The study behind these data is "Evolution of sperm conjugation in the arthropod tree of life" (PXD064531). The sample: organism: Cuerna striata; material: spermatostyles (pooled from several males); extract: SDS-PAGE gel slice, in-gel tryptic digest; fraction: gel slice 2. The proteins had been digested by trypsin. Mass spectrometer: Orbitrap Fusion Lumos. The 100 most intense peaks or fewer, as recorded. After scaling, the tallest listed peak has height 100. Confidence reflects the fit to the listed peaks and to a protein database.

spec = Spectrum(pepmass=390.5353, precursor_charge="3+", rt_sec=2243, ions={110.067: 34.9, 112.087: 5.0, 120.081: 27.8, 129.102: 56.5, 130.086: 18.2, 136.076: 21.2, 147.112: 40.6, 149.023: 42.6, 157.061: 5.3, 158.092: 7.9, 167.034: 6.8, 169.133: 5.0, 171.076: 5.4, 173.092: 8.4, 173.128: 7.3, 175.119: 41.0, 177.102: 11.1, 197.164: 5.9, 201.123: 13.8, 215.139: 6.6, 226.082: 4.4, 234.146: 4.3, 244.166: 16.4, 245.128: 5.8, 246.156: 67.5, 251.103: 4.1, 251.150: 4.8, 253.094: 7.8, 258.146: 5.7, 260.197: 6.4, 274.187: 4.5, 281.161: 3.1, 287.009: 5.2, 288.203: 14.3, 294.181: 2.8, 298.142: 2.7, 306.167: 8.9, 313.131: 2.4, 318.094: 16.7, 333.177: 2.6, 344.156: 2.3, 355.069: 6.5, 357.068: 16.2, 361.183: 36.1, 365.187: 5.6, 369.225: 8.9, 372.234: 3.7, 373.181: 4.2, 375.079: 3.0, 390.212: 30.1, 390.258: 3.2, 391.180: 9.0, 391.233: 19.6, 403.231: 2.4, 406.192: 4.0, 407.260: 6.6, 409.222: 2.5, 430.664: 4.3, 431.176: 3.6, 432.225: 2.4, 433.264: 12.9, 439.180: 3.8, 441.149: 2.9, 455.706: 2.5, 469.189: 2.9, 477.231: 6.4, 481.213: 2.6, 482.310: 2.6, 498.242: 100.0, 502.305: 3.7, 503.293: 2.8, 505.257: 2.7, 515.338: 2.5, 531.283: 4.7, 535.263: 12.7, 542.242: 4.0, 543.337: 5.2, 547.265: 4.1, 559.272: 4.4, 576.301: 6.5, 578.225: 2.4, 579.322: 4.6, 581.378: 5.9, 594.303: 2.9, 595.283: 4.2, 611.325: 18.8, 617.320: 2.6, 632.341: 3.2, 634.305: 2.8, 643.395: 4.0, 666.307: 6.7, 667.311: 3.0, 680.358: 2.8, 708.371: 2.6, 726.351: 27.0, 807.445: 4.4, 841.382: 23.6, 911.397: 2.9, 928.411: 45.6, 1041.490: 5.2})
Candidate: KLSDDLHDAR
Match confidence: 0.99
Modified residues: none
Elemental formula: C48H80N16O18
Explained intensity: 39%
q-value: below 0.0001
Precursor neutral mass: 1168.584 Da
Order taken from the database: none
Matched peaks:
175.119	y1
246.156	y2
361.183	y3
498.242	y4
611.325	y5
306.167	y5²⁺
726.351	y6
841.382	y7
928.411	y8
1041.490	y9
559.272	b5
158.092	y1-NH3
344.156	y3-NH3
481.213	y4-NH3
594.303	y5-NH3
455.706	y8-H2O²⁺
542.242	b5-NH3
318.094	internal SDD
431.176	internal LSDD
112.087	immonium R-NH3